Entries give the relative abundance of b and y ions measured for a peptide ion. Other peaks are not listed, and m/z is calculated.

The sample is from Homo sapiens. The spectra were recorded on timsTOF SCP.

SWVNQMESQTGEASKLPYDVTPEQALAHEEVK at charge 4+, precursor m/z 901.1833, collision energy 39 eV
1428.698: 63 y26(2+)
1250.638: 23 y11
1176.544: 43 b21(2+)
1090.462: 35 b9
1077.557: 42 y19(2+)
1076.486: 41 b19(2+)
1024.542: 15 y9
913.452: 42 y16(2+)
896.484: 43 y8
888.915: 22 b16(2+)
875.372: 58 b7
825.446: 55 y7
783.394: 39 y14(2+)
746.329: 44 b6
725.880: 43 y13(2+)
712.362: 48 y6
676.346: 68 y12(2+)
641.325: 41 y5
625.822: 89 y11(2+)
615.289: 47 b5
504.266: 64 y4
487.230: 55 b4
373.187: 70 b3
274.119: 100 b2
246.181: 40 y2

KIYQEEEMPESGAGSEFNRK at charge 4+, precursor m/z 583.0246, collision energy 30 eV
1052.512: 36 y10
1051.476: 14 b8
965.480: 50 y9
920.436: 47 b7
908.458: 25 y8
837.421: 33 y7
791.393: 34 b6
780.400: 27 y6
769.849: 70 y14(2+)
705.328: 54 y13(2+)
693.368: 57 y5
662.351: 65 b5
639.807: 100 y12(2+)
591.281: 47 y11(2+)
574.768: 50 b9(2+)
564.325: 70 y4
526.760: 51 y10(2+)
483.244: 5 y9(2+)
460.722: 62 b7(2+)
419.214: 57 y7(2+)
417.257: 69 y3
405.250: 46 b3
303.214: 28 y2

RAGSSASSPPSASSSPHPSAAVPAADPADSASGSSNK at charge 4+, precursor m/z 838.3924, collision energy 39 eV
1317.603: 36 b15
1277.560: 7 y14
1250.097: 100 b28(2+)
1166.052: 70 b26(2+)
1108.538: 66 b25(2+)
1073.020: 87 b24(2+)
1020.459: 54 y11
988.975: 35 b22(2+)
939.440: 94 b21(2+)
923.406: 48 y10
903.922: 100 b20(2+)
852.369: 33 y9
737.344: 40 y16(2+)
737.342: 63 y8
704.332: 57 b8
687.810: 59 y15(2+)
650.310: 41 y7
579.273: 57 y6
568.247: 41 y12(2+)
530.268: 67 b6
528.757: 68 b12(2+)
510.733: 83 y11(2+)
492.241: 70 y5

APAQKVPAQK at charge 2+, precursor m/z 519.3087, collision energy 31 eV
869.520: 65 y8
798.483: 69 y7
763.446: 50 b8
692.409: 74 b7
670.425: 48 y6
595.356: 23 b6
542.330: 65 y5
496.288: 34 b5
443.261: 100 y4
240.134: 46 b3

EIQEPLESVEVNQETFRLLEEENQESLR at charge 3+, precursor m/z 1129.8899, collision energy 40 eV
1444.717: 35 y24(2+)
1231.612: 76 y20(2+)
1182.077: 69 y19(2+)
1133.507: 49 y9
1117.556: 58 y18(2+)
1068.022: 100 y17(2+)
746.379: 87 y6
710.372: 35 b6
632.336: 82 y5
597.288: 38 b5
500.235: 70 b4
371.193: 64 b3
243.134: 95 b2

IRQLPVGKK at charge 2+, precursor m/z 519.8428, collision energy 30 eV
892.573: 69 b8
769.493: 63 y7
764.478: 70 b7
707.456: 74 b6
608.388: 53 b5
528.350: 33 y5
511.335: 94 b4
431.298: 88 y4
332.229: 96 y3
270.192: 100 b2

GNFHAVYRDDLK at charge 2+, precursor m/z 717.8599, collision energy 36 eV
1288.607: 43 b11
1116.580: 81 y9
979.521: 74 y8
908.484: 74 y7
809.415: 53 y6
646.352: 30 y5
626.305: 83 b6
527.236: 57 b5
456.199: 100 b4
260.197: 100 y2